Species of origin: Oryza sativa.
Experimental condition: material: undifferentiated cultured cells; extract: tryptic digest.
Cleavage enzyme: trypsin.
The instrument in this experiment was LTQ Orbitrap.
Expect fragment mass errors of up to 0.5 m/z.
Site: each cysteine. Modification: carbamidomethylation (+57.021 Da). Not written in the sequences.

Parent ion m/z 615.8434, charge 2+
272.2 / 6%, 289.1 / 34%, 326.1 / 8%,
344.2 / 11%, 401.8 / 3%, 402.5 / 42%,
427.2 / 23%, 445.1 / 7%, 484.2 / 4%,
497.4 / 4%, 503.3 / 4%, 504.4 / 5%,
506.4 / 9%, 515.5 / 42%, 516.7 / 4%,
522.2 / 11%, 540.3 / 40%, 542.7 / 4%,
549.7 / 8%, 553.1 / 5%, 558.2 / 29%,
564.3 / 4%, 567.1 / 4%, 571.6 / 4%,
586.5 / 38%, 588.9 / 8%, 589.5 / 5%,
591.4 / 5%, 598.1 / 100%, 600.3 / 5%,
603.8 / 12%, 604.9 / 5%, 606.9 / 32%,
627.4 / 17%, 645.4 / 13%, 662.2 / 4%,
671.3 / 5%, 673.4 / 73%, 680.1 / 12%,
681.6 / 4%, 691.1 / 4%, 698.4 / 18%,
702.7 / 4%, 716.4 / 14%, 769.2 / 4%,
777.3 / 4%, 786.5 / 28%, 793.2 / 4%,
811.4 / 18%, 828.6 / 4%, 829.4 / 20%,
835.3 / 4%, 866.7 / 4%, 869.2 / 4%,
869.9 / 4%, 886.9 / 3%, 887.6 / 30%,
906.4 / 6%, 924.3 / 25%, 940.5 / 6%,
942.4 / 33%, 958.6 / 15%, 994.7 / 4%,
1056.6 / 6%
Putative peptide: GGSAATLSALLNR (99%)
Molecular formula: C51H91N17O18; Theoretical neutral mass: 1229.6728 Da; Backbone bonds with an ion: 9 of 12; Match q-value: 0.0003; Observed mass: 1229.672 Da
Assigned peaks: y6+ = 673.4; y4+ or y10++ = 515.5; y3+ = 402.5; b7-H2O+ = 540.3; y5+ = 586.5; y2+ = 289.1; b11+ = 942.4; p-H2O++ = 606.9; y8+ = 887.6; b7+ = 558.2; y7+ = 786.5; b6-H2O+ = 427.2; b10+ = 829.4; b9-H2O+ = 698.4; b10-H2O+ = 811.4; b8-H2O+ = 627.4; y9+ = 958.6; b9+ = 716.4; b8+ = 645.4; b5+ = 344.2; y10-H2O++ = 506.4; b5-H2O+ = 326.1; b6+ = 445.1; y9-H2O+ = 940.5; b12+ = 1056.6; y2-NH3+ = 272.2; y4-H2O+ = 497.4